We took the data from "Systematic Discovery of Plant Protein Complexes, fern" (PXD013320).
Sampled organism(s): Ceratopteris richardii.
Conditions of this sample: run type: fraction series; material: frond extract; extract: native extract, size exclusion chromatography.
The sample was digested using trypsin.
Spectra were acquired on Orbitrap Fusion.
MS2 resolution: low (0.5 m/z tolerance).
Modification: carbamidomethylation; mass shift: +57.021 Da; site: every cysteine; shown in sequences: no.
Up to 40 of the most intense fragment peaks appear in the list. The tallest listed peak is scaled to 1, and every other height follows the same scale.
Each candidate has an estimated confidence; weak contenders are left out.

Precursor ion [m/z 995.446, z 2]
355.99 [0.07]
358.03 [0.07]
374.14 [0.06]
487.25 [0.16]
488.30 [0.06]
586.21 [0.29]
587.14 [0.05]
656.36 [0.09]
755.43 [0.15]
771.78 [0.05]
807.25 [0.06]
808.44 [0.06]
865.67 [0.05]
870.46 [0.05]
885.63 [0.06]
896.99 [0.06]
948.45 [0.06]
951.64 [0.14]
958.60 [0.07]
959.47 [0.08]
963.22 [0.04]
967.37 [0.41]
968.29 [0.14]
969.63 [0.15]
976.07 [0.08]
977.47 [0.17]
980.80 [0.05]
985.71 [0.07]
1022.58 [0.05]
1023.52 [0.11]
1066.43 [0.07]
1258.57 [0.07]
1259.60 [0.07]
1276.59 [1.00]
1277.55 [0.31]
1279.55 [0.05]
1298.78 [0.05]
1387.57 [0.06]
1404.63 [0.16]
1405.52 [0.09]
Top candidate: [+42.0106]-ADEEVQPLVCDNGSGMVK
Confidence in the match: 0.90
Next best: none close
Modified residues: acetylation on the N-terminus
Monoisotopic mass: 1988.8819 Da
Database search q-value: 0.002
Residues whose order the peaks leave open: A1-E3, P7-L8, D11-K18
Peak identities: b3 at 358.03, b4 at 487.25, b4 M+1 at 488.30, b5 at 586.21, b5 M+1 at 587.14, y8 at 807.25, y9 at 967.37, y9 M+1 at 968.29, b9 at 1023.52, y10 at 1066.43, y12-H2O at 1258.57, y12 at 1276.59, y12 M+1 at 1277.55, y13-NH3 at 1387.57, y13 at 1404.63, y13 M+1 at 1405.52